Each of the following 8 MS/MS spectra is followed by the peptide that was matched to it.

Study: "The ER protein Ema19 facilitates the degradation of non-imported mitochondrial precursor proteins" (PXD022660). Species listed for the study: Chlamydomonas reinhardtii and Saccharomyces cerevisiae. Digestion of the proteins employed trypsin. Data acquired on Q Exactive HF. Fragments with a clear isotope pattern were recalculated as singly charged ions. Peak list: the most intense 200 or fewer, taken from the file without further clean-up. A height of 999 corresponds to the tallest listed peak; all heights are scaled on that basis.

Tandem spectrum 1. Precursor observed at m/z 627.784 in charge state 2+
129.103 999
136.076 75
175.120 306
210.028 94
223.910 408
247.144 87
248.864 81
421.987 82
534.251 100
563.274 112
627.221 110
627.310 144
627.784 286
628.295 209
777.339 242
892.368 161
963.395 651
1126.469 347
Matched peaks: 175.120 y1, 534.251 y4, 777.339 y6, 892.368 y7, 963.395 y8, 1126.469 y9, 627.784 p^2+, 136.076 Imm-Y
ID: KYADQDETER
Probability correct: 0.99
From protein: Ribosome quality control complex subunit 2 (RQC2, Q12532)
Organism: Saccharomyces cerevisiae
Precursor neutral mass: 1253.553 Da
Residues the ladder does not order: Q5-D6, E7-E9

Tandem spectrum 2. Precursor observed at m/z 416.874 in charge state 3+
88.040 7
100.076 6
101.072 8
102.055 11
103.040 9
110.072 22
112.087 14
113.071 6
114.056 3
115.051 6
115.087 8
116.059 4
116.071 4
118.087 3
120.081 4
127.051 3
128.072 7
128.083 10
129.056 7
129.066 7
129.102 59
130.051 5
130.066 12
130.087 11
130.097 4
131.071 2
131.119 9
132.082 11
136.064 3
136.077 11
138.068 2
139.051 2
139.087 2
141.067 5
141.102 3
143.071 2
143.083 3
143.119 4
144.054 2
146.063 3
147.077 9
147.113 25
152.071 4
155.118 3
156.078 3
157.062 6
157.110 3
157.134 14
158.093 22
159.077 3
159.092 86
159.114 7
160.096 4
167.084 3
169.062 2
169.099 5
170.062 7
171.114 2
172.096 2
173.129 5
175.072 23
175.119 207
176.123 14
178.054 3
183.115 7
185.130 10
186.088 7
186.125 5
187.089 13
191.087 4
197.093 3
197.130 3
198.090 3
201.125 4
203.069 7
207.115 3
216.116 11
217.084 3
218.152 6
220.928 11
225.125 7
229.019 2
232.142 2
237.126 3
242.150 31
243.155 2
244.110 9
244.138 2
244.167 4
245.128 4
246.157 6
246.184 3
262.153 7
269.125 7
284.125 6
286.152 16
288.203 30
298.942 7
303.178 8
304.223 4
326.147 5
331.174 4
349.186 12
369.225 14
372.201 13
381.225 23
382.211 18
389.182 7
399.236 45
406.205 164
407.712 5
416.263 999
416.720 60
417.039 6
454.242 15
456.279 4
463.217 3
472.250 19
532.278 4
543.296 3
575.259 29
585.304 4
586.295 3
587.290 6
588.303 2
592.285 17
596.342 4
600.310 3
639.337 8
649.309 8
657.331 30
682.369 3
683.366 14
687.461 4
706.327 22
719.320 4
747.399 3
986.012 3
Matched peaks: 175.119 y1, 262.153 y2, 349.186 y3, 406.205 y4, 592.285 y5, 649.309 y6, 706.327 y7, 389.182 y8^2+, 472.250 b6, 543.296 b7, 600.310 b8, 657.331 b9, 157.110 y1-18, 158.093 y1-17, 244.138 y2-18, 245.128 y2-17, 331.174 y3-18, 575.259 y5-17, 183.115 b2-17, 120.081 b3-18^2+, 454.242 b6-18, 101.072 AG-28 internal, 115.051 GG internal, 129.066 AG internal, 141.067 AS-18 internal, 147.077 SS-28 internal, 157.062 SS-18 internal, 159.077 AS internal, 175.072 SS internal, 186.088 AGG internal, 244.110 GW internal, 112.087 Imm-R-17, 159.092 Imm-W, 160.096 Imm-W 13C, 176.123 y1 13C
ID: KAGGASAGGWGSSR
Probability correct: 0.99
From protein: ATP-dependent RNA helicase DED1 (DED1, P06634)
Organism: Saccharomyces cerevisiae
Precursor neutral mass: 1247.600 Da
Residues the ladder does not order: K1-S6

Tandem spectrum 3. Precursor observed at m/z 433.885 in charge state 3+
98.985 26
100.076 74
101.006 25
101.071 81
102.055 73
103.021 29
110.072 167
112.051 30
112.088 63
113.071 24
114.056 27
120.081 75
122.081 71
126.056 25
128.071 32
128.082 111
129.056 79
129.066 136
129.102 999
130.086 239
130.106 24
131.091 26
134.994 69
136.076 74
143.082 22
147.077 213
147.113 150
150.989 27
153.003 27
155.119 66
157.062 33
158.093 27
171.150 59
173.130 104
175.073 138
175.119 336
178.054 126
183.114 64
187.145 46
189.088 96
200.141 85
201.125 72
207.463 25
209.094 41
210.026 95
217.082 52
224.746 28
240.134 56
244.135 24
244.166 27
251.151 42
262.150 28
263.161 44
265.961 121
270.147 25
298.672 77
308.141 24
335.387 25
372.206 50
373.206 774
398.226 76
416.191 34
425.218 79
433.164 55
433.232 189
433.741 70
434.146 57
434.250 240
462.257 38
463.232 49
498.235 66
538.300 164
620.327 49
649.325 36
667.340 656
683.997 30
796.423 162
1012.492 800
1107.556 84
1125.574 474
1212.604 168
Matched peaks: 175.119 y1, 298.672 y4^2+, 796.423 y6, 463.232 y7^2+, 1012.492 y8, 1125.574 y9, 1212.604 y10, 175.073 b2, 158.093 y1-17, 498.235 y8-17^2+, 1107.556 y9-18, 157.062 b2-18, 270.147 b3-18, 147.077 a2, 101.071 Imm-Q, 102.055 Imm-E, 110.072 Imm-H, 112.088 Imm-R-17
ID: SSISEAEHQRR
Probability correct: 0.99
From protein: Negative regulator of sporulation MDS3 (MDS3, P53094)
Organism: Saccharomyces cerevisiae
Precursor neutral mass: 1298.633 Da
Residues the ladder does not order: A6-E7, H8-R10

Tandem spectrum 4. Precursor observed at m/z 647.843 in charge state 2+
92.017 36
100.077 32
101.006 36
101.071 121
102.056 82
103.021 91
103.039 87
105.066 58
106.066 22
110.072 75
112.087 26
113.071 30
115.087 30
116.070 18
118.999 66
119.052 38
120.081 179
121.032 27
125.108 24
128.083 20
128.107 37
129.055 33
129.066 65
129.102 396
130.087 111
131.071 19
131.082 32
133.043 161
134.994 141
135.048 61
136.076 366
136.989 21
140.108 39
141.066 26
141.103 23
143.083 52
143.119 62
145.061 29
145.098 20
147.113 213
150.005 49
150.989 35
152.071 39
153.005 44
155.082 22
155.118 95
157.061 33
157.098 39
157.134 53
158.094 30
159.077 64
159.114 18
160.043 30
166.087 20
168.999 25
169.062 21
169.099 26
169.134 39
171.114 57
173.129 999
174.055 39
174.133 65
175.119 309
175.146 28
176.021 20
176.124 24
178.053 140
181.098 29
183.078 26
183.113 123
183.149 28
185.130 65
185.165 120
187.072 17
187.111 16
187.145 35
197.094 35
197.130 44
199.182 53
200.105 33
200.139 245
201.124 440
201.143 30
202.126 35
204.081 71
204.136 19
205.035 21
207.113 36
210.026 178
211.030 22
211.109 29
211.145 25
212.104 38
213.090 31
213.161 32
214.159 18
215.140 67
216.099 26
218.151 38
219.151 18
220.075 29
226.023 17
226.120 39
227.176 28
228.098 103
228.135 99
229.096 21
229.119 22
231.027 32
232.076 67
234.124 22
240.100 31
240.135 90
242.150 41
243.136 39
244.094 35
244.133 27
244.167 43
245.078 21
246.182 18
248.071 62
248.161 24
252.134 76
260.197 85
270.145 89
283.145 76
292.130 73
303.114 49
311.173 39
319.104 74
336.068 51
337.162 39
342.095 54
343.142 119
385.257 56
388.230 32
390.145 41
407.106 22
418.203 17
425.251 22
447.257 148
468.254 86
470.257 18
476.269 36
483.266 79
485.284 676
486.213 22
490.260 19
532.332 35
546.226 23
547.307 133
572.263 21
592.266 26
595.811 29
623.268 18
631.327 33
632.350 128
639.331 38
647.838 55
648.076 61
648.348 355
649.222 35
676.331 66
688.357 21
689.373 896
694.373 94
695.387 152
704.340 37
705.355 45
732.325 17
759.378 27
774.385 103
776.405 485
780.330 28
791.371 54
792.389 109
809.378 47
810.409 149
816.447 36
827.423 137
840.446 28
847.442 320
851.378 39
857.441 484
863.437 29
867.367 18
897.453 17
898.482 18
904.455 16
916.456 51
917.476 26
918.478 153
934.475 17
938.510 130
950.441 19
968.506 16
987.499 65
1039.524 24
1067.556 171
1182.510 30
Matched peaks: 175.119 y1, 385.257 y3, 695.387 y5, 810.409 y6, 938.510 y7, 1067.556 y8, 228.135 b2, 158.094 y1-17, 211.109 b2-17, 200.139 a2, 639.331 p-17^2+, 102.056 Imm-E, 112.087 Imm-R-17, 120.081 Imm-F, 136.076 Imm-Y, 176.124 y1 13C, 201.143 a2 13C
ID: NIEKDYFPLR
Probability correct: 0.99
From protein: Phosphatidylinositol 4-kinase STT4 (STT4, P37297)
Organism: Saccharomyces cerevisiae
Precursor neutral mass: 1293.671 Da
Residues the ladder does not order: N1-I2, Y6-F7, P8-L9

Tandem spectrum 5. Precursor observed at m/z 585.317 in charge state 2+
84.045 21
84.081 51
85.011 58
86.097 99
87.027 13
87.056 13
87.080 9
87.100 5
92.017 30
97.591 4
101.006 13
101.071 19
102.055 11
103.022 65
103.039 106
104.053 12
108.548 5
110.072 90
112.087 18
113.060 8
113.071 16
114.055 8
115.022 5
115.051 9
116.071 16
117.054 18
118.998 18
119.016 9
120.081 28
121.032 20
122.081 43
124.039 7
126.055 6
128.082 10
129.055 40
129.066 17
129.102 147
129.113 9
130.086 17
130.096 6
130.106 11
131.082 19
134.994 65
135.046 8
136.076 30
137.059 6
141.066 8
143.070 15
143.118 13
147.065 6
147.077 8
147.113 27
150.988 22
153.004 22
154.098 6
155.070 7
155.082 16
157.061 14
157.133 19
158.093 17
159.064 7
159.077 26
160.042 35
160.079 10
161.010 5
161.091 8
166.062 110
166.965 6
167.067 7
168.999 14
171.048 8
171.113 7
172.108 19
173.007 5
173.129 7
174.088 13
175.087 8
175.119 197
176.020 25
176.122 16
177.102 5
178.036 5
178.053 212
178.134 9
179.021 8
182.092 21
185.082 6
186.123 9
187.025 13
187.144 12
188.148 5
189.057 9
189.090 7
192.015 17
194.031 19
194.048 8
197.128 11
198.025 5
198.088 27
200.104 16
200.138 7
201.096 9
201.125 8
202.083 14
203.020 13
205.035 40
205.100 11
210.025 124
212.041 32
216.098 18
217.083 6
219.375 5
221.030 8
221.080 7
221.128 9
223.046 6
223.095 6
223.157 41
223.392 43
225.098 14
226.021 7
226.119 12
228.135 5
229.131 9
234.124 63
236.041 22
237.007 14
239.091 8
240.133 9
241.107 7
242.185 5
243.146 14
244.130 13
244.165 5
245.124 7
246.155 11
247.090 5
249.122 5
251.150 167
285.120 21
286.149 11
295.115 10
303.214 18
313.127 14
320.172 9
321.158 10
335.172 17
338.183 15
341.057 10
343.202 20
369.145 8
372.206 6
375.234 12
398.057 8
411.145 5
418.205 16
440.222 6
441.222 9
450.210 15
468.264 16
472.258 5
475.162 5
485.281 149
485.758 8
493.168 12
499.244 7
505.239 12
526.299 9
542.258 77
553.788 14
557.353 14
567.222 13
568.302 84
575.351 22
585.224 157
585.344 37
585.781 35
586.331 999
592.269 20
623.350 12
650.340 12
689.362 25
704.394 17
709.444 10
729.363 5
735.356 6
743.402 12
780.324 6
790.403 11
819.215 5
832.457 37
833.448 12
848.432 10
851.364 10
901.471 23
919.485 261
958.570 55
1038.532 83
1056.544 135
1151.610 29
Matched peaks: 175.119 y1, 375.234 y3, 575.351 y5, 704.394 y6, 832.457 y7, 919.485 y8, 1056.544 y9, 251.150 b2, 338.183 b3, 158.093 y1-17, 245.124 y2-17, 901.471 y8-18, 1038.532 y9-18, 320.172 b3-18, 223.157 a2, 84.045 Imm-E-18, 86.097 Imm-L/I, 101.071 Imm-Q, 102.055 Imm-E, 110.072 Imm-H, 112.087 Imm-R-17, 129.113 Imm-R, 176.122 y1 13C
ID: IHSQESLLSR
Probability correct: 0.99
From protein: Signal recognition particle subunit SRP72 (SRP72, P38688)
Organism: Saccharomyces cerevisiae
Precursor neutral mass: 1168.619 Da
Residues the ladder does not order: S6-L7, L8-S9

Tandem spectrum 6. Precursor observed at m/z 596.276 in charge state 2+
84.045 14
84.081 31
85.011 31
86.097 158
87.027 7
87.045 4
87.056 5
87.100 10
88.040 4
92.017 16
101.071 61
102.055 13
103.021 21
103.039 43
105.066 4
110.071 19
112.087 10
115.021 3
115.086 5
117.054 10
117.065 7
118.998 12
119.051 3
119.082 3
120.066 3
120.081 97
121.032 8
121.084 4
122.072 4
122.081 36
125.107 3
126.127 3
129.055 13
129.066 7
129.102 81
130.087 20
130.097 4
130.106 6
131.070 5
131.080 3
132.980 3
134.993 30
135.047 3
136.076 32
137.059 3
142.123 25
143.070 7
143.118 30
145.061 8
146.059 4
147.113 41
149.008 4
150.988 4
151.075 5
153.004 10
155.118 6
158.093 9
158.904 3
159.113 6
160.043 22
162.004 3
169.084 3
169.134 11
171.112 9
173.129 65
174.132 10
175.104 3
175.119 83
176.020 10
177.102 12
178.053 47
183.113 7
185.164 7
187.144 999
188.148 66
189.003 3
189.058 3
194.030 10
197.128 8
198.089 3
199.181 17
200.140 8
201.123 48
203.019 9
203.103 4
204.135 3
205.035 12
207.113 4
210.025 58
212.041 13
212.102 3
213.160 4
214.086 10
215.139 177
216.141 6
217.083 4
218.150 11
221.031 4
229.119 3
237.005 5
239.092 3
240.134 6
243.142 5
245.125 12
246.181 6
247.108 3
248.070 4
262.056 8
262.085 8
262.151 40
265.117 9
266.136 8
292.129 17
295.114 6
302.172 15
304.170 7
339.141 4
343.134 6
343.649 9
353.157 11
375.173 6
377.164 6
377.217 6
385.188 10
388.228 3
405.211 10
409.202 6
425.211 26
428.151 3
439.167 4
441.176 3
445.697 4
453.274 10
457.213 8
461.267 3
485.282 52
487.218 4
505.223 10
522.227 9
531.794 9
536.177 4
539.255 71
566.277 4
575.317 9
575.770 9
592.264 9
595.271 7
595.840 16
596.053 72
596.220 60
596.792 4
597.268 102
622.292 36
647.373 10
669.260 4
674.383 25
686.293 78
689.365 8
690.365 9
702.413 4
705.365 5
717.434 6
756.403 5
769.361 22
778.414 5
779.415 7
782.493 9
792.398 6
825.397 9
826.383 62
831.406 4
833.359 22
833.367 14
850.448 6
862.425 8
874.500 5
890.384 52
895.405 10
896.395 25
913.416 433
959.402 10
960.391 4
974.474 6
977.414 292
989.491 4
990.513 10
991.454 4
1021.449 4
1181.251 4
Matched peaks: 175.119 y1, 262.151 y2, 425.211 y3, 539.255 y4, 686.293 y5, 343.649 y5^2+, 833.359 y6, 890.384 y7, 445.697 y7^2+, 977.414 y8, 215.139 b2, 302.172 b3, 158.093 y1-17, 245.125 y2-17, 522.227 y4-17, 622.292 y5-64, 669.260 y5-17, 769.361 y6-64, 826.383 y7-64, 913.416 y8-64, 959.402 y8-18, 960.391 y8-17, 197.128 b2-18, 187.144 a2, 117.065 SG-28 internal, 145.061 SG internal, 173.129 IS-28 internal, 183.113 IS-18 internal, 201.123 IS internal, 262.085 M[Oxidation]N internal, 292.129 SGF internal, 405.211 ISGF internal, 439.167 SGFM[Oxidation] internal, 86.097 Imm-L/I, 87.056 Imm-N, 112.087 Imm-R-17, 120.081 Imm-F, 136.076 Imm-Y, 121.084 Imm-F 13C, 174.132 IS-28 internal 13C, 188.148 a2 13C, 216.141 b2 13C
ID: TISGFM[Oxidation]NYSR
Probability correct: 0.99
Precursor neutral mass: 1190.537 Da
Residues the ladder does not order: T1-I2

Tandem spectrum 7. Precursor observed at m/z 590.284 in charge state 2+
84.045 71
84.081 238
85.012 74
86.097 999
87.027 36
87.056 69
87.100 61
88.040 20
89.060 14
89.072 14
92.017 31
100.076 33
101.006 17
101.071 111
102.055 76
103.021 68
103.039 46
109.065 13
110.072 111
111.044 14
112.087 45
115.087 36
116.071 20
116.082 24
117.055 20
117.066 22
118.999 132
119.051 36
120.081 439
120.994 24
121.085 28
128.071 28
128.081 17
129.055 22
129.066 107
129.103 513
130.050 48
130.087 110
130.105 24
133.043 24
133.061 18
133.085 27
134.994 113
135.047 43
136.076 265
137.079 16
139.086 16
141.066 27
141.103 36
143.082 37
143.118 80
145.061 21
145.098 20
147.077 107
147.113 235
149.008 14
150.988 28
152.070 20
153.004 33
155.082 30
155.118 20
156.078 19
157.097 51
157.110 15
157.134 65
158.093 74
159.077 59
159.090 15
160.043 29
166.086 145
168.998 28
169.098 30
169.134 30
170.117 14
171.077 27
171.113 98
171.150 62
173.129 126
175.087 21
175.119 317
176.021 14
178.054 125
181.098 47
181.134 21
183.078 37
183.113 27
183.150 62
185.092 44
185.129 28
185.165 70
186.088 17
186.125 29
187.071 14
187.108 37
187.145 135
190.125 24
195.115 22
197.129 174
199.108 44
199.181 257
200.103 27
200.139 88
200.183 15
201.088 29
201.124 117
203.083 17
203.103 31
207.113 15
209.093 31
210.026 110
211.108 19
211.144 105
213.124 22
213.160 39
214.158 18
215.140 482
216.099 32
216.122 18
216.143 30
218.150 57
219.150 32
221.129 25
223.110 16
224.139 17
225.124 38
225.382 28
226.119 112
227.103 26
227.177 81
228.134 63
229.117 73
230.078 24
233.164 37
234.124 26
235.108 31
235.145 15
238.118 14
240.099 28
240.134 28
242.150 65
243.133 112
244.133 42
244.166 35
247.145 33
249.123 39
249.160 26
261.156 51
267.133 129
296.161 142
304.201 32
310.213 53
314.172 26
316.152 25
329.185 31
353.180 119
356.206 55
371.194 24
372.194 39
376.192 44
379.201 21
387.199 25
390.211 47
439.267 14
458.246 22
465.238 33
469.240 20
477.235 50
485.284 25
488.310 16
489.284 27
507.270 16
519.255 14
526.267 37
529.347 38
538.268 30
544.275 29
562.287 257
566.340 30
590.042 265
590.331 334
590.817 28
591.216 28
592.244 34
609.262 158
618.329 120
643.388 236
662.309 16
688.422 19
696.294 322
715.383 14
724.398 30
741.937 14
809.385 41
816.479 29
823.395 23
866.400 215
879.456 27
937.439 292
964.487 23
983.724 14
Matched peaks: 175.119 y1, 809.385 y8, 866.400 y9, 937.439 y10, 243.133 b2, 314.172 b3, 371.194 b4, 157.110 y1-18, 158.093 y1-17, 225.124 b2-18, 296.161 b3-18, 353.180 b4-18, 102.055 a1, 215.140 a2, 242.150 LAG internal, 84.045 Imm-E-18, 86.097 Imm-L/I, 87.056 Imm-N, 112.087 Imm-R-17, 87.100 Imm-L/I 13C, 216.143 a2 13C
ID: ELAGNSTSASSR
Probability correct: 0.90
From protein: Uncharacterized protein (CHLRE_03g170625v5, A0A2K3DX16)
Organism: Chlamydomonas reinhardtii
Precursor neutral mass: 1178.553 Da
Residues the ladder does not order: E1-L2, N5-S11

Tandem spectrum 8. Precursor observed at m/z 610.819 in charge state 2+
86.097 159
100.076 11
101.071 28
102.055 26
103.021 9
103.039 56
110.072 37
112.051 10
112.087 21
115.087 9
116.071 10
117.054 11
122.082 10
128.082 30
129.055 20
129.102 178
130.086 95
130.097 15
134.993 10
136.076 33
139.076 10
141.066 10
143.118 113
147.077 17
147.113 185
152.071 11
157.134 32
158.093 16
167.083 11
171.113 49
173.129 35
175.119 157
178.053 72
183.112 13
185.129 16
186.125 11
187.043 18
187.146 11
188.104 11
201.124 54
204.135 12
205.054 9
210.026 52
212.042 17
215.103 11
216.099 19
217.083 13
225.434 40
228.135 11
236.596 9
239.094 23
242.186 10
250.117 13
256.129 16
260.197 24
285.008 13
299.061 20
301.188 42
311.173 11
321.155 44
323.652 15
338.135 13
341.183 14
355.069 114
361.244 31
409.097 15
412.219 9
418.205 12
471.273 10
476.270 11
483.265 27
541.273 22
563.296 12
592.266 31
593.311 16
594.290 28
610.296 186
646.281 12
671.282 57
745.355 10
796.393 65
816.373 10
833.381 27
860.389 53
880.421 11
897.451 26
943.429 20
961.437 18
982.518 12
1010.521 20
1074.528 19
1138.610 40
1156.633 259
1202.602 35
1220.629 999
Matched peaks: 147.113 y1, 260.197 y2, 361.244 y3, 476.270 y4, 323.652 b5^2+, 745.355 b6, 860.389 b7, 961.437 b8, 1074.528 b9, 129.102 y1-18, 130.086 y1-17, 242.186 y2-18, 796.393 b7-64, 943.429 b8-18, 1010.521 b9-64, 1220.629 p, 86.097 Imm-L/I, 101.071 Imm-Q, 112.087 Imm-R-17
ID: VRDQM[Oxidation]VDTLK
Probability correct: 0.98
From protein: 1-acyl-sn-glycerol-3-phosphate acyltransferase (SLC1, P33333)
Organism: Saccharomyces cerevisiae
Precursor neutral mass: 1219.623 Da
Residues the ladder does not order: V1-M5